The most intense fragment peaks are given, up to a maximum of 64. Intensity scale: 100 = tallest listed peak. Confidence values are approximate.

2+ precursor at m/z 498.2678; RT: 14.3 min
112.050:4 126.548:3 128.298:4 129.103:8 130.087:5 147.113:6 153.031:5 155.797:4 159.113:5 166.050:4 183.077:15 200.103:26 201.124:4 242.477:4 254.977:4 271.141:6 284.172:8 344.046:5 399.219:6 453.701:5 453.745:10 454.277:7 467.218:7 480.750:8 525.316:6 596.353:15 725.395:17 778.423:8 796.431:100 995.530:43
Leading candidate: AQAEAAGLHK
Confidence in the match: 99%
Competing matches: none found
Calculated mass: 994.5196 Da | Bond coverage: 7 of 9 | Protein: DNA topoisomerase 2-beta (TOP2B, Q02880) | Position in protein: 999-1008 | Species: Homo sapiens | Order taken from the database: A1-Q2, G7-L8
What each peak is:
129.103: y1-H2O
130.087: y1-NH3
147.113: y1
183.077: b2-NH3
200.103: b2
271.141: b3
284.172: y2
453.745: y9-H2O²⁺
454.277: y4
525.316: y5
596.353: y6
725.395: y7
778.423: y8-H2O
796.431: y8
995.530: prec

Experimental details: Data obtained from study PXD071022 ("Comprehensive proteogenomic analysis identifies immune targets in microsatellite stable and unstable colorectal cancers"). Sample: Homo sapiens. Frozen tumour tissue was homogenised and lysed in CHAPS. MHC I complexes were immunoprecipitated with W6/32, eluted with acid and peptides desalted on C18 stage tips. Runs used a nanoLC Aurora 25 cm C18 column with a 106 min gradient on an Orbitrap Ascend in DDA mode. Sample conditions: material: primary tumor tissue (colon); clinical group: gastrointestinal stromal tumor; extract: HLA class I peptides (W6/32 immunoprecipitation). Enzyme field: none; sample not digested. These spectra were measured on Orbitrap Ascend.